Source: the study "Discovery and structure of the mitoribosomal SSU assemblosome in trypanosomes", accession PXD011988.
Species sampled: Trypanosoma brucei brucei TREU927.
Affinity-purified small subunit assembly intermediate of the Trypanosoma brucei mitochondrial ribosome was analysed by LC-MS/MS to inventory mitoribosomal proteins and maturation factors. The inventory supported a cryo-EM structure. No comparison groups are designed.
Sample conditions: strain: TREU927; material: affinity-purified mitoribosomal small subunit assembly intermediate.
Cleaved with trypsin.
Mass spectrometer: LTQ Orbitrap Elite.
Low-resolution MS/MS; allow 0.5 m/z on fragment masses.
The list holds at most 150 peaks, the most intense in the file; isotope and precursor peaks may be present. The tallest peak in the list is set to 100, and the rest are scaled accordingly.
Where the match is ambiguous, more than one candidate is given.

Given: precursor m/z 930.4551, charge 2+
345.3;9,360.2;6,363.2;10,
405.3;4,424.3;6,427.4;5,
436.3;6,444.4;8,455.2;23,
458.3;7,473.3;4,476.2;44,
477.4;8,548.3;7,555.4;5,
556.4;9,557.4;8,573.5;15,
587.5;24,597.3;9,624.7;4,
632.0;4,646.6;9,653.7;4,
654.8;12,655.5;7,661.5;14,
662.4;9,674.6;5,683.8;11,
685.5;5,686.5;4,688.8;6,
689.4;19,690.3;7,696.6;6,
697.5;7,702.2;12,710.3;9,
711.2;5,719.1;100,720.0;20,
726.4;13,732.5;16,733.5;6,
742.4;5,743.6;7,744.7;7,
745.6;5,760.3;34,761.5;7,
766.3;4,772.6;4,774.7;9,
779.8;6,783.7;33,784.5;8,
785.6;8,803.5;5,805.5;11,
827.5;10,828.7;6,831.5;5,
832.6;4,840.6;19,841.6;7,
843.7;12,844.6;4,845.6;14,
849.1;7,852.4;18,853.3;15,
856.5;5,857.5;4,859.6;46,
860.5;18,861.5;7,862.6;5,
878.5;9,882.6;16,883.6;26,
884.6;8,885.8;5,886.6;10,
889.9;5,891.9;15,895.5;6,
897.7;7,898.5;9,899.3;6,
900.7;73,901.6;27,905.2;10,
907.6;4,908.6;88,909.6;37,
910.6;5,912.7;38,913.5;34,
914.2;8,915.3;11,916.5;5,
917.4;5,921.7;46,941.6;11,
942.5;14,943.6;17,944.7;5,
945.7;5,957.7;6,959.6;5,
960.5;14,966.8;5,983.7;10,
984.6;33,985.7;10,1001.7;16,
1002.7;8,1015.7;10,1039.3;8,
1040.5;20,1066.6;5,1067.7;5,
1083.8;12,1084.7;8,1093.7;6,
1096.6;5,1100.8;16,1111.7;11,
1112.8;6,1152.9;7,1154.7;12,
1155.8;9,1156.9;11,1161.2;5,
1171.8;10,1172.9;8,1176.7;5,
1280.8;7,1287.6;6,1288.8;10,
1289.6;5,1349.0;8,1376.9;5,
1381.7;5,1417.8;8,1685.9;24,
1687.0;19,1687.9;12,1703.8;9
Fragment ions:
y3 +LRR 444.4
y4 +E 573.5
y6 +TE 803.5
y7 +P 900.7
y8 +T 1001.7
y9 +V 1100.8
y10 +A 1171.8
y13++ +AGH 719.1
y14++ +E 783.7
y15++ +M 849.1
b3 +YME 424.3
b6 +AGH 689.4
b7 +A 760.3
b8 +V 859.6
b9 +T 960.5
b15 1685.9
b15++ 843.7
y3-NH3 427.4
y4-H2O 555.4
y4-NH3 556.4
y5-NH3 685.5
y7-H2O 882.6
y7-NH3 883.6
y8-NH3 984.6
y10-NH3 1154.7
b7-H2O 742.4
b9-H2O 942.5
a7 732.5
a8 831.5
p-H2O++ 921.7
b6 iso1 690.3
b7 iso1 761.5
b8 iso1 860.5
y7-NH3 iso1 884.6
y7 iso1 901.6
y8-NH3 iso1 985.7
y8 iso1 1002.7
y10-NH3 iso1 1155.8
y10 iso1 1172.9
b15 iso1 1687.0
Assignment: YMEAGHAVTPTEELRR
Estimated confidence: 0.99
Alternatives: none close
Modifications: none
Calculated mass: 1858.8996 Da
Cleavages seen: 11 of 15
From protein: Uncharacterized protein (Tb06.4F7.230, Q586A6)
Residues whose order the peaks leave open: A4-H6, T11-E12, L14-R15